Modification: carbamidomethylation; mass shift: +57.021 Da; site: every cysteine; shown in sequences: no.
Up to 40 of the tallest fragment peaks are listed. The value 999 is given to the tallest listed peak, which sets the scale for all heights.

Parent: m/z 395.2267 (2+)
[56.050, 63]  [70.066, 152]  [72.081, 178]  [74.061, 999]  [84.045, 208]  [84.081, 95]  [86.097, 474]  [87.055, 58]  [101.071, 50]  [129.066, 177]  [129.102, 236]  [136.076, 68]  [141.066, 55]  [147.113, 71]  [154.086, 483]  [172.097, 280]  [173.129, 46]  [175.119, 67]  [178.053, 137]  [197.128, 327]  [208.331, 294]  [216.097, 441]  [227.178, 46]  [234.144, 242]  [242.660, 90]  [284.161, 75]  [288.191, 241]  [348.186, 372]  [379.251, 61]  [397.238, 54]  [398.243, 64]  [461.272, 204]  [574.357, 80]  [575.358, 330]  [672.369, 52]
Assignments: 147.113 is y1 +K, 234.144 is y2 +S, 348.186 is y3 +N, 461.272 is y4 +I, 574.357 is y5 +L, 216.097 is b2 +TN, 129.102 is y1-H2O, 74.061 is a1, 84.081 is immonium K-NH3, 86.097 is immonium L/I, 87.055 is immonium N
Candidate peptides:
- TNLINSK - 0.99
Modifications: none; Elemental formula: C33H60N10O12; Error: -0.5 ppm; Bond coverage: 5 of 6; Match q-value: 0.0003; Protein match: Protein translocase subunit SecA (secA, A0A9R0UD92); Precursor neutral mass: 788.439 Da

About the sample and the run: The sample under study is from Amycolatopsis mediterranei S699. Experimental condition: material: cells. The proteins were cleaved with trypsin. The measurements were made on Q Exactive.